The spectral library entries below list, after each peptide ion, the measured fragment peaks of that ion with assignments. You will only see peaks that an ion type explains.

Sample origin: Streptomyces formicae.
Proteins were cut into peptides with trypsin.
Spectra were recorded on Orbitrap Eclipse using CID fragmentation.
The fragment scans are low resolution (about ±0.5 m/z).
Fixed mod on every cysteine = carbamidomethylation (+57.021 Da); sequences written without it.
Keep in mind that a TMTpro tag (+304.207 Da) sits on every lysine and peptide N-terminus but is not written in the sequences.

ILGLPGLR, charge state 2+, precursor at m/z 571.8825
175.07	88	y1+
390.33	167	a1+
418.30	768	b1+
425.25	482	y4-NH3+
442.20	275	y4+
531.35	323	b2+
562.83	514	precursor-H2O++
588.36	155	b3+
612.35	360	y6+
673.47	120	a4+
701.52	999	b4+
725.50	948	y7+
855.52	132	b6+
968.63	313	b7+
Match confidence: near certain, 99%